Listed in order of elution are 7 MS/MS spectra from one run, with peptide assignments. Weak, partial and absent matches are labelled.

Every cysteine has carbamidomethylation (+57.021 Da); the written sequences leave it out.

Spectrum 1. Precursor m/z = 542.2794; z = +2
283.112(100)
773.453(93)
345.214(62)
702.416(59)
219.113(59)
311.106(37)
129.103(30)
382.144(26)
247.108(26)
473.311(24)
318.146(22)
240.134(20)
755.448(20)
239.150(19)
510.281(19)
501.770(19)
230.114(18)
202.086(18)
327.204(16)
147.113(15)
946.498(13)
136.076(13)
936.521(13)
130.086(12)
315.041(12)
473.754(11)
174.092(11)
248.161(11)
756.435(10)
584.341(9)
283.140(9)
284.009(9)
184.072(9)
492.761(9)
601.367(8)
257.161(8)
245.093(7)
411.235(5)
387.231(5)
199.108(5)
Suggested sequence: M[+15.9949]YATQKPTK
Certainty: near certain
Modified residues: oxidation on M1; Monoisotopic mass: 1082.5430 Da; Precursor mass error: +1.1 ppm; Protein: Chromaffin granule amine transporter (SLC18A1, P54219); Protein's organism: Homo sapiens
Marked peaks: 147.11 is y1+ | 248.16 is y2+ | 345.21 is y3+ | 473.31 is y4+ | 601.37 is y5+ | 702.42 is y6+ | 773.45 is y7+ | 387.23 is y7++ | 936.52 is y8+ | 311.11 is b2+ | 382.14 is b3+ | 129.10 is y1-H2O+ | 130.09 is y1-NH3+ | 327.20 is y3-H2O+ | 584.34 is y5-NH3+ | 755.45 is y7-H2O+ | 247.11 is b2-CH4SO+ | 318.15 is b3-CH4SO+ | 283.11 is a2+ | 510.28 is prec-CH4SO++ | 199.11 is int. PT | 230.11 is int. TQ | 257.16 is int. QK | 136.08 is imm. Y

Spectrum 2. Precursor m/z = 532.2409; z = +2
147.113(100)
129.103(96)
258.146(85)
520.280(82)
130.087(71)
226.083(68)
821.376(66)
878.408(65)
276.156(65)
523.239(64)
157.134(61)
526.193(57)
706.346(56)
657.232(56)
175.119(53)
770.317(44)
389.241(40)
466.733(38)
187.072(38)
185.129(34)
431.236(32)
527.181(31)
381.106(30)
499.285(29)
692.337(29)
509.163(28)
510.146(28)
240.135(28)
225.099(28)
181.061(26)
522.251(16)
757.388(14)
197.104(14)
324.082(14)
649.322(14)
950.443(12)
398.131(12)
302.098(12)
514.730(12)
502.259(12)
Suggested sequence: QNDGEMLEK
Certainty: near certain
Modified residues: none; Monoisotopic mass: 1062.4652 Da; Precursor mass error: +1.9 ppm; Protein: Calmegin (CLGN, O14967); Protein's organism: Homo sapiens
Marked peaks: 147.11 is y1+ | 276.16 is y2+ | 389.24 is y3+ | 520.28 is y4+ | 649.32 is y5+ | 706.35 is y6+ | 821.38 is y7+ | 129.10 is y1-H2O+ | 130.09 is y1-NH3+ | 258.15 is y2-H2O+ | 225.10 is b2-H2O+ | 226.08 is b2-NH3+ | 398.13 is b4-NH3+ | 526.19 is b5-H2O+ | 657.23 is b6-H2O+ | 770.32 is b7-H2O+ | 523.24 is prec-H2O++ | 187.07 is int. GE | 302.10 is int. DGE

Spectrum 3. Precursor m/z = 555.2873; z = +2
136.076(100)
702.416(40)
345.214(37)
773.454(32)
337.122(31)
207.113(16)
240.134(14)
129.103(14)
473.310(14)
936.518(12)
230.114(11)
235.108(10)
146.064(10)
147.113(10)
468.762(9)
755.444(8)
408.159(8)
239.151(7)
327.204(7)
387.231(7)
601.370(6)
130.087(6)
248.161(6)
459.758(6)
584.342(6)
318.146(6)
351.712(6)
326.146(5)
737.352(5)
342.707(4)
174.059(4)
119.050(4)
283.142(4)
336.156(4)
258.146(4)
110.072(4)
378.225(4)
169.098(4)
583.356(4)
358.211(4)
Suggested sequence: [+42.0106]-MYATQKPTK
Certainty: near certain
Modified residues: acetylation on the N-terminus; Monoisotopic mass: 1108.5587 Da; Precursor mass error: +1.2 ppm; Protein: Chromaffin granule amine transporter (SLC18A1, P54219); Protein's organism: Homo sapiens
Marked peaks: 147.11 is y1+ | 248.16 is y2+ | 345.21 is y3+ | 473.31 is y4+ | 601.37 is y5+ | 702.42 is y6+ | 351.71 is y6++ | 773.45 is y7+ | 387.23 is y7++ | 936.52 is y8+ | 468.76 is y8++ | 174.06 is b1+ | 337.12 is b2+ | 408.16 is b3+ | 129.10 is y1-H2O+ | 130.09 is y1-NH3+ | 327.20 is y3-H2O+ | 583.36 is y5-H2O+ | 584.34 is y5-NH3+ | 342.71 is y6-H2O++ | 755.44 is y7-H2O+ | 378.23 is y7-H2O++ | 459.76 is y8-H2O++ | 146.06 is a1+ | 207.11 is int. YA-CO | 230.11 is int. TQ | 235.11 is int. YA | 318.15 is int. YAT-H2O | 336.16 is int. YAT | 358.21 is int. TQK | 136.08 is imm. Y

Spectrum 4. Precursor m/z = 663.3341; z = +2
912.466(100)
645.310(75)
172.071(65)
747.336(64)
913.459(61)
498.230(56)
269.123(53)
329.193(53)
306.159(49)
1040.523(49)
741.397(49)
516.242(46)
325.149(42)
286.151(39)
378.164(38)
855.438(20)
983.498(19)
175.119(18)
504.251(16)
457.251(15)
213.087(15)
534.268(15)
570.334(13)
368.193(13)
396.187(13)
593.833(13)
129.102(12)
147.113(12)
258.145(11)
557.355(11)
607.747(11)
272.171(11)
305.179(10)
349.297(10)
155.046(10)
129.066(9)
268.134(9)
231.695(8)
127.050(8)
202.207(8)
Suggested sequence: GN[+0.9840]LGAGNGNLQGPR
Certainty: likely
Competing matches: GNLGAGNGNLQGPR at M+1 [long shot]
The 1 Da shift has two readings: isotope or deamidation.
Protein: Matrin-3 (MATR3, P43243); Protein's organism: Homo sapiens
Marked peaks, assuming the first: 175.12 is y1+ | 272.17 is y2+ | 329.19 is y3+ | 457.25 is y4+ | 570.33 is y5+ | 741.40 is y7+ | 855.44 is y8+ | 912.47 is y9+ | 983.50 is y10+ | 1040.52 is y11+ | 155.05 is b2-H2O+ | 325.15 is b4-H2O+ | 396.19 is b5-H2O+ | 258.15 is a3+

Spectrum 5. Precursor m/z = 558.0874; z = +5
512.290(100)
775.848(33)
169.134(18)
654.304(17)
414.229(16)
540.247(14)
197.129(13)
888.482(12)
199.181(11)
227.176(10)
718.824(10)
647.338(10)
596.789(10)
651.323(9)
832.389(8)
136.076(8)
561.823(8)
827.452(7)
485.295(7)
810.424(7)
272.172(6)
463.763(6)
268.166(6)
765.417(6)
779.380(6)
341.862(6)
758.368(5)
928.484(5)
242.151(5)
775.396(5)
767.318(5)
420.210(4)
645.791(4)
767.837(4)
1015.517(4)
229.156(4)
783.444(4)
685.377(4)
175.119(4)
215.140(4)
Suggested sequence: VREEHQGENLDENLVPVAAAEGRPR at M+1
Certainty: very likely
Modified residues: none; Monoisotopic mass: 2784.3903 Da; Protein: E3 ubiquitin-protein ligase AMFR (AMFR, Q9UKV5); Protein's organism: Homo sapiens
Marked peaks: 175.12 is y1+ | 272.17 is y2+ | 485.30 is y4+ | 685.38 is y6+ | 827.45 is y8+ | 414.23 is y8++ | 463.76 is y9++ | 512.29 is y10++ | 341.86 is y10+++ | 561.82 is y11++ | 651.32 is b5+ | 779.38 is b6+ | 540.25 is b9++ | 596.79 is b10++ | 654.30 is b11++ | 718.82 is b12++ | 775.85 is b13++ | 832.39 is b14++ | 810.42 is y8-NH3+ | 645.79 is b11-NH3++ | 169.13 is int. VP-CO | 197.13 is int. VP | 242.15 is int. VAA | 268.17 is int. PVA

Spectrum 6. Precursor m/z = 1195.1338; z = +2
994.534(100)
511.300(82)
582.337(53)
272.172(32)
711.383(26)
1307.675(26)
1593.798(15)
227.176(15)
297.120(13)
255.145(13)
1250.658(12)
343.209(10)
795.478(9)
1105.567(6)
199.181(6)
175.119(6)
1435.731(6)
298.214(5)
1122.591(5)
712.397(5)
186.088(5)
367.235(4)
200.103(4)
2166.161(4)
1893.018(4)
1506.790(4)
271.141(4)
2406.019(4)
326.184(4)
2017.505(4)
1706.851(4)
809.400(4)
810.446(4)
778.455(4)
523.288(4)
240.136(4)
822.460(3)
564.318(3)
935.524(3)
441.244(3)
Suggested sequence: ILAAQGQLSAQGGAQPSVEAPAAPR at M+1
Certainty: very likely
Modified residues: none; Monoisotopic mass: 2387.2557 Da; Protein: Mitochondrial glutamate carrier 1 (SLC25A22, Q9H936); Protein's organism: Homo sapiens
Marked peaks: 175.12 is y1+ | 272.17 is y2+ | 343.21 is y3+ | 511.30 is y5+ | 582.34 is y6+ | 711.38 is y7+ | 810.45 is y8+ | 994.53 is y10+ | 1122.59 is y11+ | 1250.66 is y13+ | 1307.68 is y14+ | 1435.73 is y15+ | 1593.80 is y17+ | 227.18 is b2+ | 298.21 is b3+ | 795.48 is b8+ | 255.15 is y2-NH3+ | 326.18 is y3-NH3+ | 1105.57 is y11-NH3+ | 778.46 is b8-NH3+ | 935.52 is b10-H2O+ | 199.18 is a2+ | 186.09 is int. QG | 200.10 is int. AQ | 240.14 is int. APA | 271.14 is int. AAQ

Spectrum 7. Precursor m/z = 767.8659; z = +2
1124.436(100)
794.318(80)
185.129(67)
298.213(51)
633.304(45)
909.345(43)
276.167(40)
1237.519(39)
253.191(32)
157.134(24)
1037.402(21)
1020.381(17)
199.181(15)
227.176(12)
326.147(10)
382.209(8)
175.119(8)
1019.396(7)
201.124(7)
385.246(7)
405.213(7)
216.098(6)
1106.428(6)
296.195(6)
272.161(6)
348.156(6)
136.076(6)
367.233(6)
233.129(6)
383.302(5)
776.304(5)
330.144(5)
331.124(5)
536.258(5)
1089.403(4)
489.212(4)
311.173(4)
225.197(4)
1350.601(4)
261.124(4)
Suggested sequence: LAILSQ[+0.9840]DCPMETR
Certainty: near certain
Modified residues: deamidation on Q6; Monoisotopic mass: 1533.7167 Da; Precursor mass error: +0.3 ppm; Protein: Chromaffin granule amine transporter (SLC18A1, P54219); Protein's organism: Homo sapiens
Marked peaks: 175.12 is y1+ | 276.17 is y2+ | 405.21 is y3+ | 633.30 is y5+ | 1037.40 is y8+ | 1124.44 is y9+ | 1237.52 is y10+ | 1350.60 is y11+ | 185.13 is b2+ | 298.21 is b3+ | 776.30 is y6-NH3+ | 1019.40 is y8-H2O+ | 1020.38 is y8-NH3+ | 1106.43 is y9-H2O+ | 157.13 is a2+ | 199.18 is int. IL-CO | 201.12 is int. LS | 227.18 is int. IL | 385.25 is int. AILS

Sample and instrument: Sample species: Homo sapiens. Digestion was done with trypsin. Precursor fragmentation: HCD.